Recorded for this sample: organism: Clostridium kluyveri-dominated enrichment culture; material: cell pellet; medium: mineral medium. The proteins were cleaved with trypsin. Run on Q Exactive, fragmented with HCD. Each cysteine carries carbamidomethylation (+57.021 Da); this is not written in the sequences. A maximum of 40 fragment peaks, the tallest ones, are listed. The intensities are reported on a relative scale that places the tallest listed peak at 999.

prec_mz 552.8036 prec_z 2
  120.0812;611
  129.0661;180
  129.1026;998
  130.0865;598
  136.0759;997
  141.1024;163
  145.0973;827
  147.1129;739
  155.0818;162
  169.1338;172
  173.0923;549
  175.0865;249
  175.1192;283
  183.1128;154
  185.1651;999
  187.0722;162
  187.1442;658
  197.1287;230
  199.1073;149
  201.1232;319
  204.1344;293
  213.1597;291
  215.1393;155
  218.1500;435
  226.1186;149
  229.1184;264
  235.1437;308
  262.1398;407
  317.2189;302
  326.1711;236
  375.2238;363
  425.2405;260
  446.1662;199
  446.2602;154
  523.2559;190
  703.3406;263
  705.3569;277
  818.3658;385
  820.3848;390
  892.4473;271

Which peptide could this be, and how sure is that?
LVEMSVELGK
Estimated probability: 99%
Could also be: nothing close

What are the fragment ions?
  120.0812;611 ?
  129.0661;180 ?
  129.1026;998 y1-H2O
  130.0865;598 y1-NH3
  136.0759;997 ?
  141.1024;163 ?
  145.0973;827 ?
  147.1129;739 y1
  155.0818;162 ?
  169.1338;172 ?
  173.0923;549 ?
  175.0865;249 ?
  175.1192;283 ?
  183.1128;154 ?
  185.1651;999 a2
  187.0722;162 ?
  187.1442;658 ?
  197.1287;230 ?
  199.1073;149 ?
  201.1232;319 ?
  204.1344;293 y2
  213.1597;291 b2
  215.1393;155 ?
  218.1500;435 ?
  226.1186;149 ?
  229.1184;264 ?
  235.1437;308 ?
  262.1398;407 ?
  317.2189;302 y3
  326.1711;236 ?
  375.2238;363 ?
  425.2405;260 ?
  446.1662;199 ?
  446.2602;154 y4
  523.2559;190 ?
  703.3406;263 ?
  705.3569;277 ?
  818.3658;385 ?
  820.3848;390 ?
  892.4473;271 y8

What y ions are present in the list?
y1, y2, y3, y4 and y8.

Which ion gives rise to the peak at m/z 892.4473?
m/z 892.4473 is labelled y8, which refers to the last 8 residues (EMSVELGK), charge 1+.